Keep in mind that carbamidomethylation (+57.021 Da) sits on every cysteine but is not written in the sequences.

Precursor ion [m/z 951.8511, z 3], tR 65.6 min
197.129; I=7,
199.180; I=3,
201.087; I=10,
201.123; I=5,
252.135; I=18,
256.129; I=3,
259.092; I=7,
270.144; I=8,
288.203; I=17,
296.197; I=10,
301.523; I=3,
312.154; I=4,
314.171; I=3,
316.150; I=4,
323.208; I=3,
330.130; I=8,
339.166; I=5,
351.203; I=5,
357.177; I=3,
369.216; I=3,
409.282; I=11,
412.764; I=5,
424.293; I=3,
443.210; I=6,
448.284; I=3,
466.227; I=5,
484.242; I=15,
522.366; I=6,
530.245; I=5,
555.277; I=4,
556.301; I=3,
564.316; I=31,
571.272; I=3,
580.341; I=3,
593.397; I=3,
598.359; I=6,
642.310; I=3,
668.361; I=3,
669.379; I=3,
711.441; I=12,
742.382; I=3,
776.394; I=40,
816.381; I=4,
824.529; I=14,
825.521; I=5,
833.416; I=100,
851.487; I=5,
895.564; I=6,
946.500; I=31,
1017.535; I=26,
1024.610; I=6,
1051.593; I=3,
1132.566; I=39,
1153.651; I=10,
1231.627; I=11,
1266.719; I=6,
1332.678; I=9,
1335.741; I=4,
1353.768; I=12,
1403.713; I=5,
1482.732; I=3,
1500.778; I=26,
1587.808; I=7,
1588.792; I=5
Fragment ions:
288.203  y2
564.316  y4
776.394  y6
833.416  y7
946.500  y8
1017.535  y9
1132.566  y10
1231.627  y11
1332.678  y12
1403.713  y13
1500.778  y14
1587.808  y15
598.359  b6
711.441  b7
824.529  b8
412.764  b8(2+)
895.564  b9
448.284  b9(2+)
1024.610  b10
1153.651  b11
1266.719  b12
1353.768  b13
816.381  y7-NH3
742.382  y14-NH3(2+)
580.341  b6-H2O
1335.741  b13-H2O
197.129  internal PV
201.087  internal AE
201.123  internal LS
252.135  internal PAT-H2O
256.129  internal SPA
259.092  internal EE
270.144  internal PAT
296.197  internal PVV
314.171  internal IAE
316.150  internal TVD
330.130  internal AEE
357.177  internal SPAT
369.216  internal LSPA
409.282  internal PVVL
424.293  internal KPVV
484.242  internal PATVD
522.366  internal PVVLI
555.277  internal PATVDA
Match: SSKPVVLIAEELSPATVDALGPDFEIR
Match probability: 99%
Mods: none; Precursor mass error: +5.0 ppm; Source protein: D-3-phosphoglycerate dehydrogenase (serA, A0ABY6IC59); Residues: 2-28; Protein's organism: Streptomyces peucetius; Precursor neutral mass: 2852.531 Da; Residues whose order the peaks leave open: S1-V6, P22-D23, F24-E25, I26-R27

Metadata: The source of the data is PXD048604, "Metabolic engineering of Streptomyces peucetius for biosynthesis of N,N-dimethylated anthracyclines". Sample organism: Streptomyces peucetius subsp. caesius. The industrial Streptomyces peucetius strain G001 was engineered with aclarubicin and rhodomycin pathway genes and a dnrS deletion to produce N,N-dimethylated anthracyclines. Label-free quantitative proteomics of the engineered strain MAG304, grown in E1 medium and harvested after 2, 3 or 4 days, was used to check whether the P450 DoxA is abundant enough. Digestion protease: trypsin. MS2 spectra: HCD, acquired on Q Exactive HF.